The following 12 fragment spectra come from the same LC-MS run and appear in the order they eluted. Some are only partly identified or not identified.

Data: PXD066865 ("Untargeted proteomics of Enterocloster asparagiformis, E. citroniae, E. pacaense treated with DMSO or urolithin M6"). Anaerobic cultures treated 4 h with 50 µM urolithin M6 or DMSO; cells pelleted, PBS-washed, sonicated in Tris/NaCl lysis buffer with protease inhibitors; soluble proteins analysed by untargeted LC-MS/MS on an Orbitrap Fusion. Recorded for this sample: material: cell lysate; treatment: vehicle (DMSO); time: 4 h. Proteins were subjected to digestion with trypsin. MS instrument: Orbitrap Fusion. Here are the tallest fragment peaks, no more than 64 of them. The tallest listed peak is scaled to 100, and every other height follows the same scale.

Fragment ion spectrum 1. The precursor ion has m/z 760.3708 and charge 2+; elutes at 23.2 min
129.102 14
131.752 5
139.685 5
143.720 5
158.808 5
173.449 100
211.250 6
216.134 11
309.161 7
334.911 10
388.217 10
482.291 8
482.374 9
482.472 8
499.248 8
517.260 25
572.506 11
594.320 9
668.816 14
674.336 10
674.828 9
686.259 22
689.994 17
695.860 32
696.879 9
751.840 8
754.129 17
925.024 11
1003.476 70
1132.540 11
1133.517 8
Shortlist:
1) TASKEPGSQTAEASR (60%)
2) another sequence or form (40%)
Peaks accounted for:
129.102 14 ?
131.752 5 ?
139.685 5 ?
143.720 5 ?
158.808 5 ?
173.449 100 ?
211.250 6 ?
216.134 11 ?
309.161 7 ?
334.911 10 ?
388.217 10 b4
482.291 8 ?
482.374 9 ?
482.472 8 ?
499.248 8 b5-18
517.260 25 b5
572.506 11 ?
594.320 9 ?
668.816 14 ?
674.336 10 y13(2+)
674.828 9 ?
686.259 22 ?
689.994 17 ?
695.860 32 ?
696.879 9 ?
751.840 8 ?
754.129 17 ?
925.024 11 ?
1003.476 70 y10
1132.540 11 ?
1133.517 8 ?

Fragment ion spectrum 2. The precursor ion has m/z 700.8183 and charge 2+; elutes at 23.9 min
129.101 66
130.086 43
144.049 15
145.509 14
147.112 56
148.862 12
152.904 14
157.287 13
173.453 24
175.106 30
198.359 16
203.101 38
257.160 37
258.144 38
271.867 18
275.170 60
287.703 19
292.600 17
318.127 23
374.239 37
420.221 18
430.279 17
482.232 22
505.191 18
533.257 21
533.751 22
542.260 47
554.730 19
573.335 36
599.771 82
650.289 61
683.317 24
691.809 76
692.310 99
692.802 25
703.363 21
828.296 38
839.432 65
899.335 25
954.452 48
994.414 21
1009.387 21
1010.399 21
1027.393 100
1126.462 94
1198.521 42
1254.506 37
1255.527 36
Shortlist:
1) TTDEDHEAQVQK (99%)
Peaks accounted for:
129.101 66 y1-18
130.086 43 y1-17
144.049 15 ?
145.509 14 ?
147.112 56 y1
148.862 12 ?
152.904 14 ?
157.287 13 ?
173.453 24 ?
175.106 30 a2
198.359 16 ?
203.101 38 b2
257.160 37 y2-18
258.144 38 y2-17
271.867 18 ?
275.170 60 y2
287.703 19 ?
292.600 17 ?
318.127 23 b3
374.239 37 y3
420.221 18 y7(2+)
430.279 17 ?
482.232 22 ?
505.191 18 b9-18(2+)
533.257 21 y9-18(2+)
533.751 22 y9-17(2+)
542.260 47 y9(2+)
554.730 19 b10-18(2+)
573.335 36 y5
599.771 82 y10(2+)
650.289 61 y11(2+)
683.317 24 ?
691.809 76 p-18(2+)
692.310 99 p-17(2+)
692.802 25 ?
703.363 21 ?
828.296 38 b7
839.432 65 y7
899.335 25 b8
954.452 48 y8
994.414 21 ?
1009.387 21 b9-18
1010.399 21 b9-18 M+1
1027.393 100 b9
1126.462 94 b10
1198.521 42 y10
1254.506 37 b11
1255.527 36 ?

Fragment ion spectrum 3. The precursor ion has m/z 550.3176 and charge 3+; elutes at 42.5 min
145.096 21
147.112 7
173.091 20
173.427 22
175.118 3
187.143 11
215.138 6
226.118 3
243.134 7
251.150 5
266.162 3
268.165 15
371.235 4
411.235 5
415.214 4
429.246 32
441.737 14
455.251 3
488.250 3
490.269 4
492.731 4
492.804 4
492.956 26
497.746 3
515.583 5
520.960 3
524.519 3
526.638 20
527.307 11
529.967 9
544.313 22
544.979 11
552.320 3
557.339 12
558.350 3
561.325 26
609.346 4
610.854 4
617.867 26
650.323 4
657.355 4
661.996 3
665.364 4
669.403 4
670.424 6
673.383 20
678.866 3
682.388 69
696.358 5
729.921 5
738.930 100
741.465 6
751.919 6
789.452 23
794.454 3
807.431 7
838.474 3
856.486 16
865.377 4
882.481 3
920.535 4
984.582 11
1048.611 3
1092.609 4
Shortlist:
1) ATIEIHKDAIKPGQK (99%)
Peaks accounted for:
145.096 21 a2
147.112 7 y1
173.091 20 b2
173.427 22 ?
175.118 3 ?
187.143 11 internal TI-28
215.138 6 internal TI
226.118 3 ?
243.134 7 internal IE
251.150 5 internal IH
266.162 3 internal HK
268.165 15 b3-18
371.235 4 y7(2+)
411.235 5 y4-18
415.214 4 b4
429.246 32 y4
441.737 14 ?
455.251 3 ?
488.250 3 ?
490.269 4 b9(2+)
492.731 4 ?
492.804 4 y9(2+)
492.956 26 y13(3+)
497.746 3 ?
515.583 5 ?
520.960 3 ?
524.519 3 ?
526.638 20 y14(3+)
527.307 11 ?
529.967 9 ?
544.313 22 p-18(3+)
544.979 11 ?
552.320 3 y10-18(2+)
557.339 12 y5
558.350 3 ?
561.325 26 y10(2+)
609.346 4 y11-17(2+)
610.854 4 b11(2+)
617.867 26 y11(2+)
650.323 4 ?
657.355 4 ?
661.996 3 ?
665.364 4 b6
669.403 4 ?
670.424 6 y6
673.383 20 y12-18(2+)
678.866 3 ?
682.388 69 y12(2+)
696.358 5 ?
729.921 5 y13-18(2+)
738.930 100 y13(2+)
741.465 6 y7
751.919 6 b14(2+)
789.452 23 y14(2+)
794.454 3 ?
807.431 7 ?
838.474 3 y8-18
856.486 16 y8
865.377 4 ?
882.481 3 ?
920.535 4 ?
984.582 11 y9
1048.611 3 ?
1092.609 4 b10

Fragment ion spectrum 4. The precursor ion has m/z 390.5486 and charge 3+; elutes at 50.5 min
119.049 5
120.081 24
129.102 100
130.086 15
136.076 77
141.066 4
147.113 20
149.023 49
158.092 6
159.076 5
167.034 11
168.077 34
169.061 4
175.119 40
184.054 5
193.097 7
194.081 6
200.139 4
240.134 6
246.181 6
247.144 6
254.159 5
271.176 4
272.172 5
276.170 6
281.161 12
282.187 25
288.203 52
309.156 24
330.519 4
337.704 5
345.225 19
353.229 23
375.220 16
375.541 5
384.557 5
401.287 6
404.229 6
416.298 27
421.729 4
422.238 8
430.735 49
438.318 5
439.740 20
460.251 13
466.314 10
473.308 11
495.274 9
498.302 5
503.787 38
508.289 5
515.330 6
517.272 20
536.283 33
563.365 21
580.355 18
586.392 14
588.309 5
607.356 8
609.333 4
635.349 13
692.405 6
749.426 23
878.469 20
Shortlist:
1) YKEGEFKLR (99%)
Peaks accounted for:
119.049 5 ?
120.081 24 imm(F)
129.102 100 ?
130.086 15 ?
136.076 77 imm(Y)
141.066 4 ?
147.113 20 ?
149.023 49 ?
158.092 6 y1-17
159.076 5 ?
167.034 11 ?
168.077 34 ?
169.061 4 ?
175.119 40 y1
184.054 5 ?
193.097 7 ?
194.081 6 ?
200.139 4 y3-17(2+)
240.134 6 ?
246.181 6 ?
247.144 6 ?
254.159 5 ?
271.176 4 y2-17
272.172 5 ?
276.170 6 internal FK
281.161 12 ?
282.187 25 y4(2+)
288.203 52 y2
309.156 24 ?
330.519 4 ?
337.704 5 y5-18(2+)
345.225 19 ?
353.229 23 ?
375.220 16 y6(2+)
375.541 5 ?
384.557 5 ?
401.287 6 ?
404.229 6 ?
416.298 27 y3
421.729 4 ?
422.238 8 ?
430.735 49 y7-18(2+)
438.318 5 ?
439.740 20 y7(2+)
460.251 13 ?
466.314 10 ?
473.308 11 ?
495.274 9 y8-17(2+)
498.302 5 ?
503.787 38 y8(2+)
508.289 5 ?
515.330 6 ?
517.272 20 ?
536.283 33 ?
563.365 21 y4
580.355 18 ?
586.392 14 ?
588.309 5 ?
607.356 8 ?
609.333 4 ?
635.349 13 ?
692.405 6 y5
749.426 23 y6
878.469 20 y7

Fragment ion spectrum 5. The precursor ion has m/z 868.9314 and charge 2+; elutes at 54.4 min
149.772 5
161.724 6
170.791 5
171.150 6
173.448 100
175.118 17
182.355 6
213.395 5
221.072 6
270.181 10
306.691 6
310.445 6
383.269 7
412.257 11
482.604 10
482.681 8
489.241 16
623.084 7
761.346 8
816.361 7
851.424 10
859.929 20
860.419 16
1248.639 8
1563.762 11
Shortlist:
1) VVALSGGYSREEANER (90%)
Peaks accounted for:
149.772 5 ?
161.724 6 ?
170.791 5 ?
171.150 6 a2
173.448 100 ?
175.118 17 y1
182.355 6 ?
213.395 5 ?
221.072 6 ?
270.181 10 b3
306.691 6 ?
310.445 6 ?
383.269 7 b4
412.257 11 ?
482.604 10 ?
482.681 8 ?
489.241 16 y4
623.084 7 ?
761.346 8 y14-17(2+)
816.361 7 ?
851.424 10 ?
859.929 20 p-18(2+)
860.419 16 p-17(2+)
1248.639 8 b12
1563.762 11 ?

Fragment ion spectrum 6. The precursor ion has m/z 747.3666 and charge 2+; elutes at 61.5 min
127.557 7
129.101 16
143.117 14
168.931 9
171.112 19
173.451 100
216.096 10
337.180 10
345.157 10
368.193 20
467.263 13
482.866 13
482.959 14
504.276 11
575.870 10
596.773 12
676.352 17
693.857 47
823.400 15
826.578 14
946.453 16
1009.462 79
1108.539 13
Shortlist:
1) AVNTVDAM[+15.9949]TASIER (90%)
Peaks accounted for:
127.557 7 ?
129.101 16 ?
143.117 14 a2
168.931 9 ?
171.112 19 b2
173.451 100 ?
216.096 10 internal NT
337.180 10 ?
345.157 10 ?
368.193 20 b4-18
467.263 13 b5-18
482.866 13 ?
482.959 14 ?
504.276 11 y4
575.870 10 ?
596.773 12 y11-17(2+)
676.352 17 y6
693.857 47 ?
823.400 15 y7
826.578 14 ?
946.453 16 ?
1009.462 79 y9
1108.539 13 y10

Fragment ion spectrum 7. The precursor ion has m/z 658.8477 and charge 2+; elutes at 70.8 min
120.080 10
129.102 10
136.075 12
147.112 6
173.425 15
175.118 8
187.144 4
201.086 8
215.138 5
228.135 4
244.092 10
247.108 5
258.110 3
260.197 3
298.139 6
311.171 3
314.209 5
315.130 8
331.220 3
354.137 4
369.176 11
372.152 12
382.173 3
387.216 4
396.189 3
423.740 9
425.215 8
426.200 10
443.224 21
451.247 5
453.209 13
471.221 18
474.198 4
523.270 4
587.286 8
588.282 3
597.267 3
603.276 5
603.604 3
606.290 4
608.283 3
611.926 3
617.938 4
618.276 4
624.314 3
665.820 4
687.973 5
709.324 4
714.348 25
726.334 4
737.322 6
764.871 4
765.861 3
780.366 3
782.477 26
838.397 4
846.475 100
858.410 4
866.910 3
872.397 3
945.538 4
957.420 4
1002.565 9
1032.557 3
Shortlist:
1) GGEAGVPASM[+15.9949]AILK (99%)
Peaks accounted for:
120.080 10 ?
129.102 10 y1-18
136.075 12 ?
147.112 6 y1
173.425 15 ?
175.118 8 ?
187.144 4 ?
201.086 8 ?
215.138 5 ?
228.135 4 internal AGV
244.092 10 b3
247.108 5 ?
258.110 3 internal GEA
260.197 3 y2
298.139 6 ?
311.171 3 ?
314.209 5 ?
315.130 8 b4
331.220 3 ?
354.137 4 b5-18
369.176 11 ?
372.152 12 b5
382.173 3 ?
387.216 4 ?
396.189 3 ?
423.740 9 y8(2+)
425.215 8 ?
426.200 10 ?
443.224 21 a6
451.247 5 ?
453.209 13 b6-18
471.221 18 b6
474.198 4 internal PASM[+15.9949]A
523.270 4 ?
587.286 8 internal PASM[+15.9949]AI
588.282 3 ?
597.267 3 ?
603.276 5 ?
603.604 3 ?
606.290 4 ?
608.283 3 ?
611.926 3 ?
617.938 4 ?
618.276 4 ?
624.314 3 ?
665.820 4 ?
687.973 5 ?
709.324 4 ?
714.348 25 ?
726.334 4 b9
737.322 6 ?
764.871 4 ?
765.861 3 ?
780.366 3 ?
782.477 26 y8-64
838.397 4 ?
846.475 100 y8
858.410 4 ?
866.910 3 ?
872.397 3 ?
945.538 4 y9
957.420 4 ?
1002.565 9 y10
1032.557 3 ?

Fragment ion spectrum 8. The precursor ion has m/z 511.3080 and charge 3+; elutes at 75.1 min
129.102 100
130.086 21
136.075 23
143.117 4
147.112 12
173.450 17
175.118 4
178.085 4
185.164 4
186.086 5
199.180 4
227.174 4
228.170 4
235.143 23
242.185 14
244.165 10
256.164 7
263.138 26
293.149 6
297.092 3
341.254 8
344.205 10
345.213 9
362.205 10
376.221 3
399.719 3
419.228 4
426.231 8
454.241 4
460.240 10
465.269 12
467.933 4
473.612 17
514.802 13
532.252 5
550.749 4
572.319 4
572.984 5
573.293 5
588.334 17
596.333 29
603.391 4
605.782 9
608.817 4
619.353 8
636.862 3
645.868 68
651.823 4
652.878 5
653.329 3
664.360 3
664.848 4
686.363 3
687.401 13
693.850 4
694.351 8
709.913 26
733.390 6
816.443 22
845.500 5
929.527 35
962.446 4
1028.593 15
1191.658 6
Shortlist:
1) IKVYVIEVKDTPK (50%)
2) IKVYVLEVKDTPK (50%)
Leucine and isoleucine cannot be told apart here.
Peaks accounted for (top candidate):
129.102 100 y1-18
130.086 21 y1-17
136.075 23 imm(Y)
143.117 4 ?
147.112 12 y1
173.450 17 ?
175.118 4 ?
178.085 4 ?
185.164 4 ?
186.086 5 ?
199.180 4 ?
227.174 4 ?
228.170 4 internal KV
235.143 23 internal VY-28
242.185 14 b2
244.165 10 y2
256.164 7 ?
263.138 26 internal VY
293.149 6 ?
297.092 3 ?
341.254 8 b3
344.205 10 y6(2+)
345.213 9 y3
362.205 10 internal VYV
376.221 3 internal YVI
399.719 3 y7-18(2+)
419.228 4 ?
426.231 8 ?
454.241 4 ?
460.240 10 y4
465.269 12 y8(2+)
467.933 4 ?
473.612 17 y12(3+)
514.802 13 y9(2+)
532.252 5 ?
550.749 4 ?
572.319 4 ?
572.984 5 ?
573.293 5 ?
588.334 17 y5
596.333 29 y10(2+)
603.391 4 b5
605.782 9 ?
608.817 4 ?
619.353 8 ?
636.862 3 y11-18(2+)
645.868 68 y11(2+)
651.823 4 ?
652.878 5 ?
653.329 3 ?
664.360 3 ?
664.848 4 ?
686.363 3 ?
687.401 13 y6
693.850 4 ?
694.351 8 ?
709.913 26 y12(2+)
733.390 6 ?
816.443 22 y7
845.500 5 ?
929.527 35 y8
962.446 4 ?
1028.593 15 y9
1191.658 6 y10

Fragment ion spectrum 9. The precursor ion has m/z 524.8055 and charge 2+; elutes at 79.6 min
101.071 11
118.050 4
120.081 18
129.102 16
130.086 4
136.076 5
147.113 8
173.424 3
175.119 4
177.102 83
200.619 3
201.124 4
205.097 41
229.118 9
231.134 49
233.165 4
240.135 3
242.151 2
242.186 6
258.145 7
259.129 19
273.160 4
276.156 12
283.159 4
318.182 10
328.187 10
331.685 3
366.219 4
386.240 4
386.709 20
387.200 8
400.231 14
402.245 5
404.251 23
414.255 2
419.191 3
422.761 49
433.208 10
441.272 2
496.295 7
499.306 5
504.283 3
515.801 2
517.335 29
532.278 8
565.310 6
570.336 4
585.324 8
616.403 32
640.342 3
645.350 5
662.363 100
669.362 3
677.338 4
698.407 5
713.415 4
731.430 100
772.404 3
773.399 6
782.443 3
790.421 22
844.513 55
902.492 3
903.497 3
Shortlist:
1) GFIDVIKEK (99%)
Peaks accounted for:
101.071 11 ?
118.050 4 ?
120.081 18 imm(F)
129.102 16 y1-18
130.086 4 y1-17
136.076 5 ?
147.113 8 y1
173.424 3 ?
175.119 4 ?
177.102 83 a2
200.619 3 ?
201.124 4 internal ID-28
205.097 41 b2
229.118 9 internal ID
231.134 49 ?
233.165 4 ?
240.135 3 ?
242.151 2 ?
242.186 6 internal IK
258.145 7 y2-18
259.129 19 y2-17
273.160 4 ?
276.156 12 y2
283.159 4 ?
318.182 10 b3
328.187 10 internal IDV
331.685 3 ?
366.219 4 y6(2+)
386.240 4 y3-18
386.709 20 ?
387.200 8 ?
400.231 14 ?
402.245 5 ?
404.251 23 y3
414.255 2 ?
419.191 3 ?
422.761 49 y7(2+)
433.208 10 b4
441.272 2 internal IDVI
496.295 7 y8(2+)
499.306 5 ?
504.283 3 a5
515.801 2 p-18(2+)
517.335 29 y4
532.278 8 b5
565.310 6 ?
570.336 4 ?
585.324 8 ?
616.403 32 y5
640.342 3 ?
645.350 5 ?
662.363 100 ?
669.362 3 ?
677.338 4 ?
698.407 5 ?
713.415 4 y6-18
731.430 100 y6
772.404 3 ?
773.399 6 ?
782.443 3 ?
790.421 22 ?
844.513 55 y7
902.492 3 b8
903.497 3 ?

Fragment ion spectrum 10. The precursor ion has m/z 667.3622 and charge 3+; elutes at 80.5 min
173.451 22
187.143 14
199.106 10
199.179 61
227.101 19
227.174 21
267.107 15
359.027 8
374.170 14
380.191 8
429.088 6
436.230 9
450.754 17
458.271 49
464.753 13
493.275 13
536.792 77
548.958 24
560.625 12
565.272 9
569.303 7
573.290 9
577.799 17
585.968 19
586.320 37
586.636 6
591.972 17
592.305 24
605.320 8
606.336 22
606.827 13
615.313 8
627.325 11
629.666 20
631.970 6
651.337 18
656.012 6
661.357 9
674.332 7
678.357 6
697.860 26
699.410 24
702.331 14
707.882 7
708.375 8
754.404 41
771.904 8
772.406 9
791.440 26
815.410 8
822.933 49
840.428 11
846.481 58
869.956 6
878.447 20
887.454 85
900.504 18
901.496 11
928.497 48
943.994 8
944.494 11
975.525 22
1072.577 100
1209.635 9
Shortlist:
1) LIEHINAHPEFIQPVSR (99%)
Peaks accounted for:
173.451 22 ?
187.143 14 ?
199.106 10 internal PE-28
199.179 61 a2
227.101 19 internal PE
227.174 21 b2
267.107 15 internal EH
359.027 8 ?
374.170 14 internal PEF
380.191 8 internal IEH
429.088 6 ?
436.230 9 internal HINA
450.754 17 ?
458.271 49 y4
464.753 13 b8(2+)
493.275 13 b4
536.792 77 y9(2+)
548.958 24 y14(3+)
560.625 12 ?
565.272 9 ?
569.303 7 y5-17
573.290 9 ?
577.799 17 b10(2+)
585.968 19 ?
586.320 37 ?
586.636 6 ?
591.972 17 y15(3+)
592.305 24 y15(3+) M+1
605.320 8 y10(2+)
606.336 22 ?
606.827 13 ?
615.313 8 internal PEFIQ
627.325 11 ?
629.666 20 y16(3+)
631.970 6 ?
651.337 18 b11(2+)
656.012 6 ?
661.357 9 p-18(3+)
674.332 7 ?
678.357 6 ?
697.860 26 y12(2+)
699.410 24 y6
702.331 14 ?
707.882 7 b12(2+)
708.375 8 ?
754.404 41 y13(2+)
771.904 8 b13(2+)
772.406 9 b13(2+) M+1
791.440 26 b7
815.410 8 ?
822.933 49 y14(2+)
840.428 11 ?
846.481 58 y7
869.956 6 ?
878.447 20 y15-18(2+)
887.454 85 y15(2+)
900.504 18 a8
901.496 11 ?
928.497 48 b8
943.994 8 y16(2+)
944.494 11 y16(2+) M+1
975.525 22 y8
1072.577 100 y9
1209.635 9 y10

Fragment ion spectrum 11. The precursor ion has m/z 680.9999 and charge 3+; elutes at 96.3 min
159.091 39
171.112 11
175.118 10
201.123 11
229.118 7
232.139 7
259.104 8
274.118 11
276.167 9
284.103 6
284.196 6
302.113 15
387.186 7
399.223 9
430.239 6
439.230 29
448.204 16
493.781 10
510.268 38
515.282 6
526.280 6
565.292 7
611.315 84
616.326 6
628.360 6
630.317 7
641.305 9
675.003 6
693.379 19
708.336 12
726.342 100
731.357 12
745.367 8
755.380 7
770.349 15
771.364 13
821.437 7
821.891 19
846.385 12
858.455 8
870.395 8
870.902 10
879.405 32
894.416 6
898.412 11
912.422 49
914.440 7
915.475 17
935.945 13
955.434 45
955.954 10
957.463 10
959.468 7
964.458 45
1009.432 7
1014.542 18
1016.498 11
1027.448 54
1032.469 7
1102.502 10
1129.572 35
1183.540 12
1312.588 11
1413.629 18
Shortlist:
1) LGIDTKTEGVDWDTAYTR (99%)
Peaks accounted for:
159.091 39 imm(W)
171.112 11 b2
175.118 10 y1
201.123 11 internal ID-28
229.118 7 internal ID
232.139 7 ?
259.104 8 ?
274.118 11 internal DW-28
276.167 9 y2
284.103 6 ?
284.196 6 b3
302.113 15 internal DW
387.186 7 internal GIDT
399.223 9 b4
430.239 6 ?
439.230 29 y3
448.204 16 y7-17(2+)
493.781 10 ?
510.268 38 y4
515.282 6 ?
526.280 6 ?
565.292 7 b11(2+)
611.315 84 y5
616.326 6 ?
628.360 6 b6
630.317 7 ?
641.305 9 ?
675.003 6 p-18(3+)
693.379 19 ?
708.336 12 y6-18
726.342 100 y6
731.357 12 ?
745.367 8 ?
755.380 7 ?
770.349 15 ?
771.364 13 y13(2+)
821.437 7 ?
821.891 19 y14(2+)
846.385 12 ?
858.455 8 b8
870.395 8 y15-18(2+)
870.902 10 y15-18(2+) M+1
879.405 32 y15(2+)
894.416 6 y7-18
898.412 11 ?
912.422 49 y7
914.440 7 ?
915.475 17 b9
935.945 13 y16(2+)
955.434 45 ?
955.954 10 ?
957.463 10 ?
959.468 7 ?
964.458 45 y17(2+)
1009.432 7 y8-18
1014.542 18 b10
1016.498 11 ?
1027.448 54 y8
1032.469 7 ?
1102.502 10 ?
1129.572 35 b11
1183.540 12 y10
1312.588 11 y11
1413.629 18 y12

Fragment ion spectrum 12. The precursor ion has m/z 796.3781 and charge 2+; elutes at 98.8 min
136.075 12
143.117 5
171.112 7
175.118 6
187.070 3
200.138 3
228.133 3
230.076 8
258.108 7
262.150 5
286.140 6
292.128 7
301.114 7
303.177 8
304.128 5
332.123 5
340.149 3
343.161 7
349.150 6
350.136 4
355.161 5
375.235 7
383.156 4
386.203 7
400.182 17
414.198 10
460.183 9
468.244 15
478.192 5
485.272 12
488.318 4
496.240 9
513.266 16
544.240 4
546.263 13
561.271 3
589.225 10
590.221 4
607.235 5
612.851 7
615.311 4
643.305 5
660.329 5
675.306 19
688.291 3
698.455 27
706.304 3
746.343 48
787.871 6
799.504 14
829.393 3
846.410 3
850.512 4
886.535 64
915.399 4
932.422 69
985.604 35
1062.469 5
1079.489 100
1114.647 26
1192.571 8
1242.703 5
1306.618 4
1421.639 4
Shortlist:
1) VADNIFWAENEQR (99%)
Peaks accounted for:
136.075 12 ?
143.117 5 a2
171.112 7 b2
175.118 6 y1
187.070 3 ?
200.138 3 internal NI-28
228.133 3 internal NI
230.076 8 internal DN
258.108 7 internal EQ
262.150 5 ?
286.140 6 b3
292.128 7 ?
301.114 7 internal ADN
303.177 8 y2
304.128 5 ?
332.123 5 ?
340.149 3 ?
343.161 7 internal DNI
349.150 6 ?
350.136 4 ?
355.161 5 ?
375.235 7 ?
383.156 4 b4-17
386.203 7 ?
400.182 17 b4
414.198 10 internal ADNI
460.183 9 ?
468.244 15 ?
478.192 5 ?
485.272 12 a5
488.318 4 ?
496.240 9 b5-17
513.266 16 b5
544.240 4 ?
546.263 13 y4
561.271 3 ?
589.225 10 ?
590.221 4 ?
607.235 5 ?
612.851 7 ?
615.311 4 ?
643.305 5 b6-17
660.329 5 b6
675.306 19 y5
688.291 3 ?
698.455 27 ?
706.304 3 ?
746.343 48 y6
787.871 6 p-17(2+)
799.504 14 ?
829.393 3 b7-17
846.410 3 b7
850.512 4 ?
886.535 64 ?
915.399 4 y7-17
932.422 69 y7
985.604 35 ?
1062.469 5 y8-17
1079.489 100 y8
1114.647 26 ?
1192.571 8 y9
1242.703 5 ?
1306.618 4 y10
1421.639 4 y11
Likely interfering peptide: EGYQEVSTPIILSR (2+), giving 187.070 -> b2; 262.150 -> y2; 350.136 -> b3; 375.235 -> y3; 478.192 -> b4; 488.318 -> y4; 607.235 -> b5; 698.455 -> y6; 706.304 -> b6; 799.504 -> y7; 886.535 -> y8; 985.604 -> y9; 1114.647 -> y10; 1242.703 -> y11